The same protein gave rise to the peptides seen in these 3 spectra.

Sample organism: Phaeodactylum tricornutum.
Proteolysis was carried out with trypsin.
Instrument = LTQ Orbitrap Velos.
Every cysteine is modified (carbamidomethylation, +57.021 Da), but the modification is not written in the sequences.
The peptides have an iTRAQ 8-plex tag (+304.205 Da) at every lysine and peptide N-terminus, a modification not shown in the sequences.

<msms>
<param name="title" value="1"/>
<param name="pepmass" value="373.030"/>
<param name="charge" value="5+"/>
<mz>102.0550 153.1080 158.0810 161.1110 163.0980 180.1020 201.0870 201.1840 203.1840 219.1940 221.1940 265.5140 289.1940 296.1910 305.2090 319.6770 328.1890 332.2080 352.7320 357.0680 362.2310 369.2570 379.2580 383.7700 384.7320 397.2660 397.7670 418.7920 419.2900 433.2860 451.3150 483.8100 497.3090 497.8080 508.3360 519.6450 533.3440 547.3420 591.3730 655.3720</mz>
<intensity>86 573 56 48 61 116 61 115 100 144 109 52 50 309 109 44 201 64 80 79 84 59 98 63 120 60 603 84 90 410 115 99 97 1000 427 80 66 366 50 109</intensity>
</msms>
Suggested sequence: GKAEVLM[+15.9949]GK (99%)
Ion assignments: 102.0550: immonium E; 201.0870: int(AE); 296.1910: y3-CH4SO++; 305.2090: tag ion; 319.6770: y3-NH3++; 328.1890: y3++; 352.7320: y4-CH4SO++; 362.2310: b1; 384.7320: y4++; 397.7670: b2++; 433.2860: b3++; 451.3150: y1; 497.8080: b4++; 508.3360: y2; 547.3420: b5++; 591.3730: y3-CH4SO; 655.3720: y3

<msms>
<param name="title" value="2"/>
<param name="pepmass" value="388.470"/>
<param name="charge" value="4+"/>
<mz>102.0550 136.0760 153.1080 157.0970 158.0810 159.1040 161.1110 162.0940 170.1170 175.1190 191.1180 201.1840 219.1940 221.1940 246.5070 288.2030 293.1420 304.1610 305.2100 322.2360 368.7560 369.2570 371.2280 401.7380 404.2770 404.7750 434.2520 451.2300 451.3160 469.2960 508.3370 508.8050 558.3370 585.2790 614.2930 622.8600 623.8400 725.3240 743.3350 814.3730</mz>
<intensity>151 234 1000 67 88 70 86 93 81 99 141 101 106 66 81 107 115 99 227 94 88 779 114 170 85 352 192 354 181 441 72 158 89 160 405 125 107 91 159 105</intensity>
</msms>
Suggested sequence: KAEYFER (90%)
Ion assignments: 102.0550: immonium E; 136.0760: immonium Y; 175.1190: y1; 304.1610: y2; 305.2100: tag ion; 369.2570: b1++; 404.7750: b2++; 451.2300: y3; 469.2960: b3++; 614.2930: y4; 725.3240: y5-H2O; 743.3350: y5; 814.3730: y6

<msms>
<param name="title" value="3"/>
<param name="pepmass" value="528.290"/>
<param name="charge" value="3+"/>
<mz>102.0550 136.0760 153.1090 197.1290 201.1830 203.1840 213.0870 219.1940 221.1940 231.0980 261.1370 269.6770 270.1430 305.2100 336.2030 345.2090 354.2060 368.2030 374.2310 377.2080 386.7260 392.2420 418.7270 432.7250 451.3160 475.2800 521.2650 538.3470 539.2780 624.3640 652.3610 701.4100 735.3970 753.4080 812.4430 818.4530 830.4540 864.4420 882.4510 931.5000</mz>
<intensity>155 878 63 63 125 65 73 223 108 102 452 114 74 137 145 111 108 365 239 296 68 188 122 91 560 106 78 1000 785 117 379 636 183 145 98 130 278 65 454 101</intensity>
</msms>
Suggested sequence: SM[+15.9949]LTEYSK (99%)
Ion assignments: 102.0550: immonium E; 136.0760: immonium Y; 213.0870: int(TE-H2O); 231.0980: int(TE); 269.6770: y2++; 305.2100: tag ion; 392.2420: b1; 451.3160: y1; 475.2800: b2-CH4SO; 521.2650: b2-H2O; 538.3470: y2; 539.2780: b2; 624.3640: a3; 652.3610: b3; 701.4100: y3; 735.3970: b4-H2O; 753.4080: b4; 812.4430: y4-H2O; 818.4530: b5-CH4SO; 830.4540: y4; 864.4420: b5-H2O; 882.4510: b5; 931.5000: y5

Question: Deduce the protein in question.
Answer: Large ribosomal subunit protein uL10-like insertion domain-containing protein (PTTT1_LOCUS16988, A0A8J9X1H6).

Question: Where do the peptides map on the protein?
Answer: KAEYFER (8-14), SMLTEYSK (17-24), GKAEVLMGK (47-55).

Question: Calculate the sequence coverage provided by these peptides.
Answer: Coverage by residue: 24 of 273 (9%).